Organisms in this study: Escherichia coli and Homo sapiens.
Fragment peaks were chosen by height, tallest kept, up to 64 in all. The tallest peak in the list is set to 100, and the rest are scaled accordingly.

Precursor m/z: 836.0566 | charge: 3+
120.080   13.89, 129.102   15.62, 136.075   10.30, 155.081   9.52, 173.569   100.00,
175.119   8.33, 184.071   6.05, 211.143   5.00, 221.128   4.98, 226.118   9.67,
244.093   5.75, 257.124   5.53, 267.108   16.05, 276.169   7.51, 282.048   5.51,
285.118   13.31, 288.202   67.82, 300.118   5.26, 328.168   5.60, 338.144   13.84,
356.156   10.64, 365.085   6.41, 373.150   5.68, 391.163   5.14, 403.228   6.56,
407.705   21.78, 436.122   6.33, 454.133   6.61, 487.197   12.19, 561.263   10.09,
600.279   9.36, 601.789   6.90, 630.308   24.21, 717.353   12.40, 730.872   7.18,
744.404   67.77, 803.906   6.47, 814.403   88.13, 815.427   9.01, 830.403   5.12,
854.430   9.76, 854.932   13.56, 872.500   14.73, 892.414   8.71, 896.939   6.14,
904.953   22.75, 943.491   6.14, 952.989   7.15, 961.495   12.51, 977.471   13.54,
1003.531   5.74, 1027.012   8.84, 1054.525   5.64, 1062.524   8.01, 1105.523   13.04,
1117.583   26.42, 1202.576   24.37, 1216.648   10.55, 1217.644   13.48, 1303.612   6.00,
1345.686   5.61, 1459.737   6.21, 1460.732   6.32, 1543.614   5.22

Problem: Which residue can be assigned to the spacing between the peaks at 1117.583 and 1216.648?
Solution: The spacing comes out at 99.065. That corresponds to valine (V), residue mass 99.068.

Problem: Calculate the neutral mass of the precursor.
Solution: From (m/z − 1.00728) × 3 we get 2505.148 Da.

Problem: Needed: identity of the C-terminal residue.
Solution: R, arginine.

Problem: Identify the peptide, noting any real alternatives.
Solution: NS(+79.97)TAMLTTFNEVNMKPIMDLR (confidence 98%)

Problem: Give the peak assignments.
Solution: 175.119 y1 +R | 288.202 y2 +L | 403.228 y3 +D | 744.404 y6 +PIM | 872.500 y7 +K | 1003.531 y8 +M | 1117.583 y9 +N | 1216.648 y10 +V | 1345.686 y11 +E | 1459.737 y12 +N | 803.906 y13++ +F | 854.430 y14++ +T | 904.953 y15++ +T | 961.495 y16++ +L | 1027.012 y17++ +M | 1062.524 y18++ +A | 282.048 b2 +NS(+79.97) | 454.133 b4 +TA | 952.989 y16-NH3++ | 184.071 b2-H3PO4 | 285.118 b3-H3PO4 | 365.085 b3-H2O | 356.156 b4-H3PO4 | 436.122 b4-H2O | 487.197 b5-H3PO4 | 600.279 b6-H3PO4 | 211.143 internal PI | 244.093 internal NE | 373.150 internal FNE-H2O | 391.163 internal FNE | 120.080 Imm-F | 854.932 y14++ M+1 | 1217.644 y10 M+1 | 1460.732 y12 M+1

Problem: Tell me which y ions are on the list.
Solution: y1, y2, y3, y6, y7, y8, y9, y10, y11, y12, y13, y14, y15, y16, y17 and y18.

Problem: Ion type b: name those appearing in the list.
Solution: b2 and b4.

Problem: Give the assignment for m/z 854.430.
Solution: m/z 854.430 = y14++; the last 14 residues (TFNEVNMKPIMDLR), charge 2+.

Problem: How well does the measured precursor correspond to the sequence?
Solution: From the calculated m/z, 836.0562, an error of +0.5 ppm follows.